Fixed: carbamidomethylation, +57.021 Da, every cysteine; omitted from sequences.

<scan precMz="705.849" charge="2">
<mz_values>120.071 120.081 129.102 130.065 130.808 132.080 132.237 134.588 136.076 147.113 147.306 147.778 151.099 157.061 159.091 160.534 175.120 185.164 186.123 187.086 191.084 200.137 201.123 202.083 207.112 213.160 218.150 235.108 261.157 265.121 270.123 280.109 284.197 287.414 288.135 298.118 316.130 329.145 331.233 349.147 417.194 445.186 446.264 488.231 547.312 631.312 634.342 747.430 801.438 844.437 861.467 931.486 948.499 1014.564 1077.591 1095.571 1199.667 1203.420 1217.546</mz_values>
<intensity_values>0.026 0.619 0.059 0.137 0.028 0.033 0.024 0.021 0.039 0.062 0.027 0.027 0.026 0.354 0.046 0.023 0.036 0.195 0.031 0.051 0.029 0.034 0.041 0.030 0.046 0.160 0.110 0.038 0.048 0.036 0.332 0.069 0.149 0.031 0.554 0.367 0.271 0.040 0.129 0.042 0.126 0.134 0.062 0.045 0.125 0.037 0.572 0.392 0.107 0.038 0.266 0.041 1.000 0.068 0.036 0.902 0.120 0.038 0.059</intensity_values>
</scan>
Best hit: EWFSNLSTDLAK
Confidence: firm, 99%
PTMs: none
Calculated mass: 1409.6827 Da
Explained intensity: 69%
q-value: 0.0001
Source protein: MIT domain-containing protein 1-like (LOC113500222, A0A7E5W7T5)
Observed mass: 1409.683 Da
Order not fixed by the main ion series: E1-W2
Peak labels: F immonium = 120.081, y1-H2O = 129.102, y1 = 147.113, W immonium = 159.091, y2-NH3 = 201.123, SN internal = 202.083, FS-CO internal = 207.112, y2 = 218.150, FS internal = 235.108, a2 = 288.135, b2-H2O = 298.118, b2 = 316.130, y3 = 331.233, b3-H2O = 445.186, y4 = 446.264, y5 = 547.312, y6 = 634.342, y7 = 747.430, y8-NH3 = 844.437, y8 = 861.467, y9-NH3 = 931.486, y9 = 948.499, y10 = 1095.571

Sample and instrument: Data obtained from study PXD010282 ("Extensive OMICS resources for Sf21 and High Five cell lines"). Organisms in this study: Spodoptera frugiperda and Trichoplusia ni. Sample details: strain: High Five; material: cells; extract: tryptic peptides, high pH reversed-phase prefractionated; method: MaxQuant Andromeda peak list, HCD FTMS. enzyme=trypsin. These are deconvoluted peaks, so an ion of higher charge, the precursor included, can appear at its 1+ m/z.